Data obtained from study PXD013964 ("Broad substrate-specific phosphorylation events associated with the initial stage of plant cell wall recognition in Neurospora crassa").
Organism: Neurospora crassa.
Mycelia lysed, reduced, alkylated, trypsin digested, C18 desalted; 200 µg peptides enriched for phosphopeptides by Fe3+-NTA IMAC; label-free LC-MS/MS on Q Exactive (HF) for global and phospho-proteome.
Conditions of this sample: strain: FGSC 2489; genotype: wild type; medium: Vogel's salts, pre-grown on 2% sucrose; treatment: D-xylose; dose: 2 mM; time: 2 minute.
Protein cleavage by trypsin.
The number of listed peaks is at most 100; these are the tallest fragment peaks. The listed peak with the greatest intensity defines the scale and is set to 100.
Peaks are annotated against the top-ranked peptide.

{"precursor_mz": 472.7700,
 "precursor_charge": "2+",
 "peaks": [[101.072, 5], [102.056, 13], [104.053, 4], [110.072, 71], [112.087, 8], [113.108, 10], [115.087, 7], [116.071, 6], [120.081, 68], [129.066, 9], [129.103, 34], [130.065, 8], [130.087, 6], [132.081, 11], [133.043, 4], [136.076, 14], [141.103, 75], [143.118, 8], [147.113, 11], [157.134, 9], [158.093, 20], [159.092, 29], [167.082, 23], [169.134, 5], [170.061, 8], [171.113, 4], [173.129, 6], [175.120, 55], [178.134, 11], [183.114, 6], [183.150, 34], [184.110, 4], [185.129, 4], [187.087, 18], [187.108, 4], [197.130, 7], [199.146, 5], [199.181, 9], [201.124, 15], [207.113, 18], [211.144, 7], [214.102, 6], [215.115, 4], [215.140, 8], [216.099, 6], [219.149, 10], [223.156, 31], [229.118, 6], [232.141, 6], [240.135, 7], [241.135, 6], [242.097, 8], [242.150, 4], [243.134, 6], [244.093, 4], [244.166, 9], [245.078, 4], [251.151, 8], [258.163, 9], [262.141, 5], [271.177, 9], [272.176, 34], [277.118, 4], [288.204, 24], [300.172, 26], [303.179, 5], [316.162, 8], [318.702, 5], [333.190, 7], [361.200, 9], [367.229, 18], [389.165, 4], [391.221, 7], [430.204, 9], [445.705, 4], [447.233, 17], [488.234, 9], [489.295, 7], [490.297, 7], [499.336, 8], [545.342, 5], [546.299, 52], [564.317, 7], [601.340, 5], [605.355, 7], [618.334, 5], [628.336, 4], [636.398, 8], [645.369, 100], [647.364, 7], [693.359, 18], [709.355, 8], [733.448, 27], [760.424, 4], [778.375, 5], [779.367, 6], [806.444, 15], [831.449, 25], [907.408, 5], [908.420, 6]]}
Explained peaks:
175.120	y1
232.141	y2
333.190	y3
447.233	y4
546.299	y5
645.369	y6
831.449	y7
300.172	b2
158.093	y1-NH3
215.115	y2-NH3
316.162	y3-NH3
430.204	y4-NH3
272.176	a2
112.087	R-NH3 immonium
159.092	W immonium
ID: IWVVNTGR
Probability: 99%
Modifications: none; Chemical formula: C43H69N13O11; Precursor error: +1.6 ppm; Explained intensity: 29%; From protein: Ribosome assembly protein 4 (NCU00794, Q7SFT7); Protein positions: 264-271; Order not fixed by the main ion series: none